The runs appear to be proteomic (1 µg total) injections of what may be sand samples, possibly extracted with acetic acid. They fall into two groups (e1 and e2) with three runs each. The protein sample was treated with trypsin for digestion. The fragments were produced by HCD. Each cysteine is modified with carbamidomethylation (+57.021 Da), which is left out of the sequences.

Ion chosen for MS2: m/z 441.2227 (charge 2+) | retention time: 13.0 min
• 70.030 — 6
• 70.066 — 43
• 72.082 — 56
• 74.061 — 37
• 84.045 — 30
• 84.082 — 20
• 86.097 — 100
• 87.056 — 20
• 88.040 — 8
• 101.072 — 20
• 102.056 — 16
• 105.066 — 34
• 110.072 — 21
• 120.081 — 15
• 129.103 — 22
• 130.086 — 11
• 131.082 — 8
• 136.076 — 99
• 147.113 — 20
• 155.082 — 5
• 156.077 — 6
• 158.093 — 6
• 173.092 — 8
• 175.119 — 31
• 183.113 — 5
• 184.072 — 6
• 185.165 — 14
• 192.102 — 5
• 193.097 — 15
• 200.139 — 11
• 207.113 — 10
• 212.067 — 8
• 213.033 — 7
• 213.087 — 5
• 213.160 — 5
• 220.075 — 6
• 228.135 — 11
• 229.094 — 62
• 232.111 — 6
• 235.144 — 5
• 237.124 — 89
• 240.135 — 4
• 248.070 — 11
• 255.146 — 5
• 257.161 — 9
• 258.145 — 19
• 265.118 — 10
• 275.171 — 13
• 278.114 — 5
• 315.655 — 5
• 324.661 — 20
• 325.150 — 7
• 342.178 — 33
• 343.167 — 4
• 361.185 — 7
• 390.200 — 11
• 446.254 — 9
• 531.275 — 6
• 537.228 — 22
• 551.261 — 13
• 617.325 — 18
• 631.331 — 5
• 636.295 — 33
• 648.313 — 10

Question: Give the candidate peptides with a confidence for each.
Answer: TYNIDQK [95%]

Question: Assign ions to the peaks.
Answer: 147.11 y1; 275.17 y2; 390.20 y3; 617.33 y5; 265.12 b2; 129.10 y1-H2O; 130.09 y1-NH3; 257.16 y2-H2O; 258.15 y2-NH3; 74.06 a1; 237.12 a2; 84.05 imm. Q-NH3; 84.08 imm. K-NH3; 86.10 imm. L/I; 87.06 imm. N; 88.04 imm. D; 101.07 imm. Q; 136.08 imm. Y

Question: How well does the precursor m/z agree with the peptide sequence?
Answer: Theoretical m/z 441.2218; mass error +2.0 ppm.

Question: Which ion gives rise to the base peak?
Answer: mz=86.097; ion=imm. L/I; description=the immonium ion of leucine or isoleucine

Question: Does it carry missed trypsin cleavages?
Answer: There are none.